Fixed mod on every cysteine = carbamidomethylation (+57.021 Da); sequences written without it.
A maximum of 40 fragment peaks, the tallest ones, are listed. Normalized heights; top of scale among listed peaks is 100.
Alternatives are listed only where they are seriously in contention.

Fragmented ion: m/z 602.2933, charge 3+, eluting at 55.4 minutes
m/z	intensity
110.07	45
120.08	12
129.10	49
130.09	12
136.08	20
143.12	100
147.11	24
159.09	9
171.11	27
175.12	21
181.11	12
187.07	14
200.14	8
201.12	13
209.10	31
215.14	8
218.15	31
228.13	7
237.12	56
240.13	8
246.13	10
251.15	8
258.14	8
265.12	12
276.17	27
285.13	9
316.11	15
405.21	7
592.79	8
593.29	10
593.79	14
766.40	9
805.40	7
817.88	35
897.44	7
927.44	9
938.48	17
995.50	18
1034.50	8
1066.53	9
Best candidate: AVGEEVWHSKWYDAK (prob. 0.90)
Mods: none
Chemical formula: C84H117N21O24
Calculated mass: 1803.8580 Da
Matched intensity: 56%
Protein match: Neural cell adhesion molecule 1 (NCAM1, P13591)
Position in protein: 549-563
Protein's organism: Homo sapiens
Measured neutral mass: 1803.858 Da
Fragment ions: 110.07 -> Imm-H, 129.10 -> y1-18, 130.09 -> y1-17, 136.08 -> Imm-Y, 143.12 -> a2, 147.11 -> y1, 159.09 -> Imm-W, 171.11 -> b2, 187.07 -> internal GE, 200.14 -> a3, 201.12 -> y2-17, 218.15 -> y2, 228.13 -> b3, 316.11 -> internal GEE, 817.88 -> y13^2, 897.44 -> y7, 1034.50 -> y8

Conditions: Material from Homo sapiens was analysed. Experimental condition: method: strong cation exchange fractionation; extract: strong cation exchange peptide fraction; fraction: SCX fraction X. Enzyme: trypsin. Peptide fragmentation: HCD.